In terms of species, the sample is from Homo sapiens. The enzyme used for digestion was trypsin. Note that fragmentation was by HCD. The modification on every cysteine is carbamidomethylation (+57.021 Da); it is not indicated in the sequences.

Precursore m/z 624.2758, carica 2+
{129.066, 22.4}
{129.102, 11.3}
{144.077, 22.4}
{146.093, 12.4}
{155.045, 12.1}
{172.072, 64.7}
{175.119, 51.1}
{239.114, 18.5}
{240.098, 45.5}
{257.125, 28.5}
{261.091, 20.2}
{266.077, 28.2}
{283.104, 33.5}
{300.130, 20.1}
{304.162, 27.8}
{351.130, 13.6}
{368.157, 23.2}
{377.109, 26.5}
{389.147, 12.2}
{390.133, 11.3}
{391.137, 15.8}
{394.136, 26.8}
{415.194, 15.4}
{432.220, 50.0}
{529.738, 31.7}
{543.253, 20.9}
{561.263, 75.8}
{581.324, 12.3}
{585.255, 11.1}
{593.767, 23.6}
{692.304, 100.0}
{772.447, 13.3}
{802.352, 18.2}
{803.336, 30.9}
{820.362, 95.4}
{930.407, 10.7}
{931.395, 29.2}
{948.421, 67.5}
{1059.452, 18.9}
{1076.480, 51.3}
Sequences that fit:
1) [+43.0058]-QQQQMEQER: 0.99
Chemical formula: C47H78N18O20S
Calculated monoisotopic mass: 1246.5360 Da
Intensity explained: 73%
Backbone bonds with an ion: 8 of 8
Protein: Plectin (PLEC, Q15149)
Order not shown by the fragments: none
Assignments:
{129.066, 22.4} unknown
{129.102, 11.3} unknown
{144.077, 22.4} a1
{146.093, 12.4} unknown
{155.045, 12.1} unknown
{172.072, 64.7} b1
{175.119, 51.1} y1
{239.114, 18.5} unknown
{240.098, 45.5} unknown
{257.125, 28.5} QQ internal
{261.091, 20.2} ME internal
{266.077, 28.2} unknown
{283.104, 33.5} b2-NH3
{300.130, 20.1} b2
{304.162, 27.8} y2
{351.130, 13.6} unknown
{368.157, 23.2} unknown
{377.109, 26.5} unknown
{389.147, 12.2} QME internal
{390.133, 11.3} unknown
{391.137, 15.8} unknown
{394.136, 26.8} unknown
{415.194, 15.4} y3-NH3
{432.220, 50.0} y3
{529.738, 31.7} y8-H2O++
{543.253, 20.9} y4-H2O
{561.263, 75.8} y4
{581.324, 12.3} unknown
{585.255, 11.1} unknown
{593.767, 23.6} unknown
{692.304, 100.0} y5
{772.447, 13.3} unknown
{802.352, 18.2} y6-H2O
{803.336, 30.9} y6-NH3
{820.362, 95.4} y6
{930.407, 10.7} y7-H2O
{931.395, 29.2} y7-NH3
{948.421, 67.5} y7
{1059.452, 18.9} y8-NH3
{1076.480, 51.3} y8